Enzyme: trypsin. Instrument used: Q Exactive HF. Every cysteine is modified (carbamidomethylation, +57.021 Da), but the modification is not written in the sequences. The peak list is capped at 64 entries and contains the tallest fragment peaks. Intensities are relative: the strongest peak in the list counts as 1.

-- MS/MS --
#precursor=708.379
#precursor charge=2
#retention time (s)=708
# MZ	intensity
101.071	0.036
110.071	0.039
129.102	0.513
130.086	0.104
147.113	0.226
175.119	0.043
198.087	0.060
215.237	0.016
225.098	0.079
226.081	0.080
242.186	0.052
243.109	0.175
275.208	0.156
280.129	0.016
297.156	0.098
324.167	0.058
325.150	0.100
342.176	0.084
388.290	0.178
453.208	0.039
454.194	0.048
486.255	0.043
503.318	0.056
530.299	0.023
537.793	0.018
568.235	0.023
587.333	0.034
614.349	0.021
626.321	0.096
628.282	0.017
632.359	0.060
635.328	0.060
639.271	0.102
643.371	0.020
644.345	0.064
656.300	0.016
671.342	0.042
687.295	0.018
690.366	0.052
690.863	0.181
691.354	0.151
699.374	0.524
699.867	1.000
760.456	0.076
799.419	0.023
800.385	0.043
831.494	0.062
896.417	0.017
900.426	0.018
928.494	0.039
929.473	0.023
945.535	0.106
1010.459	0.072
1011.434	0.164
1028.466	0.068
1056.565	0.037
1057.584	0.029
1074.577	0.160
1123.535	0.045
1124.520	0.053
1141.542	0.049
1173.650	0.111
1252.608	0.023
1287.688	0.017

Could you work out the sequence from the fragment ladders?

For precursor m/z 708.379 and charge 2+: neutral mass 1414.743 Da.

Reading from the C-terminal end, the y series starts at water plus a proton (19.018):
y1 147.113: +128.095 = K
y2 275.208: +128.095 = K
y3 388.290: +113.082 = L/I
y4 503.318: +115.028 = D
y5 632.359: +129.041 = E
y6 760.456: +128.097 = K
y7 831.494: +71.038 = A
y8 945.535: +114.041 = N
y9 1074.577: +129.042 = E
y10 1173.650: +99.073 = V
y11 1287.688: +114.038 = N
Whole peptide (MH+) minus the last y ion: 128.06 = Q

We read the b series from the N-terminus, starting from a proton (1.007):
b2 243.109: +242.102 = a gap that could be N + Q
b3 342.176: +99.067 = V
b(n) 656.300: +314.124 = a gap that could be Q + W
b(n) 1028.466: +372.166 = tentatively W + W
b(n) 1141.542: +113.076 = L/I
Gap from the last b ion to MH+ - H2O: 256.20 = tentatively K + K

So the match is QNVENAKEDIKK, and its mass works out to 1414.742 Da. The steps do not tell L from I, so the letters chosen there are not shown by the ladders.

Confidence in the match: 99%
Peak identities:
ion	m/z
a1	101.07
y1-H2O	129.10
y1-NH3	130.09
y1	147.11
b2-H2O	225.10
b2-NH3	226.08
int. IK	242.19
b2	243.11
y2	275.21
b3-H2O	324.17
b3-NH3	325.15
b3	342.18
y3	388.29
b4-H2O	453.21
b4-NH3	454.19
int. KEDI	486.26
y4	503.32
y9++	537.79
b5-NH3	568.24
y10++	587.33
y5-H2O	614.35
b11-H2O++	626.32
y5	632.36
b11++	635.33
b6-NH3	639.27
y11++	644.35
b6	656.30
p-H2O++	699.37
p-NH3++	699.87
y6	760.46
y7	831.49
b8-NH3	896.42
y8	945.54
b9-H2O	1010.46
b9-NH3	1011.43
b9	1028.47
y9-H2O	1056.57
y9	1074.58
b10-H2O	1123.54
b10-NH3	1124.52
b10	1141.54
y10	1173.65
b11-NH3	1252.61
y11	1287.69